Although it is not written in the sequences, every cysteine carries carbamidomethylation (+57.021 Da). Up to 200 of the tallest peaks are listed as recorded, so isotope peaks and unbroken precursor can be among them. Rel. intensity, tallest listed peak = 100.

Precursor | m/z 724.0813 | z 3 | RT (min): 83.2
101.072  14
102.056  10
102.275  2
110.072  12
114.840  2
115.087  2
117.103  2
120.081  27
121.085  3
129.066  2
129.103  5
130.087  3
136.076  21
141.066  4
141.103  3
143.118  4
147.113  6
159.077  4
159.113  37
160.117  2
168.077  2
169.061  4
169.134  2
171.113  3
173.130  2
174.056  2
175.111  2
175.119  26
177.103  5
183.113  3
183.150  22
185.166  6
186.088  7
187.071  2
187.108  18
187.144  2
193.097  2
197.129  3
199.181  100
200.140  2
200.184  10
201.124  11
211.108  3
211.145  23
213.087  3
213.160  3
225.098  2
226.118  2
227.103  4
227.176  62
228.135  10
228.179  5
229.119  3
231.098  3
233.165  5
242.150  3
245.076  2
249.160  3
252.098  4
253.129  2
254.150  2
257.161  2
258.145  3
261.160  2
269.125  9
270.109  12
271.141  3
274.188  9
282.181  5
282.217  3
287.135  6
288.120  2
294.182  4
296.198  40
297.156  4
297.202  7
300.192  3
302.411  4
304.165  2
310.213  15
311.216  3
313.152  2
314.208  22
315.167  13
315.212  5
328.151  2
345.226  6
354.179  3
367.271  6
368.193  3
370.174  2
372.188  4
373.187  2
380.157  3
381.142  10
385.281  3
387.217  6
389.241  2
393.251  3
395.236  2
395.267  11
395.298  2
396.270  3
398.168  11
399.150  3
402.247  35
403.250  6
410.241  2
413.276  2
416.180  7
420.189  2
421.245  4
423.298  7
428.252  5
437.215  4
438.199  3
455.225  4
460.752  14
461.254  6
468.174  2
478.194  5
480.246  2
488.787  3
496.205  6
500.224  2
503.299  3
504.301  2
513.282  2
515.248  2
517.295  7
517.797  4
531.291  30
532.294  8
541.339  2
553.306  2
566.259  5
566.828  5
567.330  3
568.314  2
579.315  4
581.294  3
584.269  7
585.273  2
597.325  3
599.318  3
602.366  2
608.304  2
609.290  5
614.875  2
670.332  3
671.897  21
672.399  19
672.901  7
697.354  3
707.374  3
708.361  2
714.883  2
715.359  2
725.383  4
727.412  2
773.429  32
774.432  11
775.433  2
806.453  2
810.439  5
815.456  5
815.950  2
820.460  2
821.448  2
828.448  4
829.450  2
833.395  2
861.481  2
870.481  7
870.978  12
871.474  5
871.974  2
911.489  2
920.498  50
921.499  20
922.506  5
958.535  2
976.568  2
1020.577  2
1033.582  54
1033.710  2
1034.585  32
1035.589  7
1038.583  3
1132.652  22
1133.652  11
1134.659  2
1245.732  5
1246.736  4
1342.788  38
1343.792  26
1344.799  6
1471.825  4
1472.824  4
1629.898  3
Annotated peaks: 175.12 y1 +R, 274.19 y2 +V, 345.23 y3 +A, 402.25 y4 +G, 531.29 y5 +E, 773.43 y6 +K[+114.0429], 387.22 y6^2, 920.50 y7 +F, 460.75 y7^2, 1033.58 y8 +L, 517.30 y8^2, 1132.65 y9 +V, 566.83 y9^2, 1245.73 y10 +L, 1342.79 y11 +P, 671.90 y11^2, 1471.83 y12 +E, 1629.90 y14 +GT, 815.46 y14^2, 227.18 b2 +IL, 314.21 b3 +S, 413.28 b4 +V, 541.34 b5 +Q, 828.45 b8 +GTE, 1038.58 b10 +PL, 257.16 y2-NH3, 513.28 y5-H2O, 727.41 y12-H2O^2, 806.45 y14-H2O^2, 870.48 y15-H2O^2, 870.98 y15-NH3^2, 296.20 b3-H2O, 395.27 b4-H2O, 810.44 b8-H2O, 1020.58 b10-H2O, 199.18 a2, 385.28 a4, 129.07 GA internal, 141.07 GT-H2O internal, 143.12 AV-CO internal, 159.08 GT internal, 159.11 SV-CO internal, 169.06 EG-H2O internal, 171.11 AV internal, 173.13 LS-CO internal, 183.11 LS-H2O internal, 183.15 PL-CO internal, 185.17 LV-CO internal, 186.09 QG internal, 187.07 EG internal, 187.11 SV internal, 200.14 VQ-CO internal, 201.12 LS internal, 211.15 PL internal, 213.09 TE-H2O internal, 213.16 LV internal, 227.10 EP internal, 228.14 VQ internal, 231.10 TE internal, 233.17 LF-CO internal, 261.16 LF internal, 269.13 QGT-H2O internal, 270.11 GTE-H2O internal, 282.18 LSV-H2O internal, 287.14 QGT internal, 288.12 GTE internal, 297.16 SVQ-H2O internal, 300.19 LSV internal, 310.21 PLV internal, 315.17 SVQ internal, 328.15 TEP internal, 354.18 K[+114.0429]E-H2O internal, 372.19 K[+114.0429]E internal, 416.18 QGTE internal, 423.30 PLVL internal, 428.25 LSVQ internal, 503.30 LFK[+114.0429] internal, 602.37 VLFK[+114.0429] internal, 101.07 Imm-Q, 102.06 Imm-E, 120.08 Imm-F, 121.09 Imm-F iso1, 160.12 SV-CO internal iso1, 200.18 a2 iso1, 228.18 b2 iso1, 297.20 b3-H2O iso1, 311.22 PLV internal iso1, 315.21 b3 iso1, 396.27 b4-H2O iso1, 403.25 y4 iso1, 461.25 y7^2 iso1, 504.30 LFK[+114.0429] internal iso1, 517.80 y8^2 iso1, 532.29 y5 iso1, 567.33 y9^2 iso1, 672.40 y11^2 iso1, 672.90 y11^2 iso2, 774.43 y6 iso1, 775.43 y6 iso2, 829.45 b8 iso1, 871.47 y15-NH3^2 iso1, 871.97 y15-NH3^2 iso2, 921.50 y7 iso1, 922.51 y7 iso2, 1034.59 y8 iso1, 1035.59 y8 iso2, 1133.65 y9 iso1, 1134.66 y9 iso2, 1246.74 y10 iso1, 1343.79 y11 iso1, 1344.80 y11 iso2, 1472.82 y12 iso1
Best candidate: ILSVQGTEPLVLFK[+114.0429]EGAVR
Confidence: confident
Modified residues: a diglycine remnant of ubiquitin on K14; Calculated monoisotopic mass: 2169.2158 Da; Explained intensity: 81%; Bond coverage: 16 of 18; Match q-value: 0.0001; From protein: Nucleolar protein 11 (NOL11, Q9H8H0); Species: Homo sapiens; Precursor neutral mass: 2169.222 Da

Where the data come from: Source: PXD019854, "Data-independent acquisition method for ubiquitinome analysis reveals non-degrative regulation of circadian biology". Organism of origin: Homo sapiens. Digestion of the proteins employed trypsin. Fragmentation by HCD; spectra measured on Q Exactive.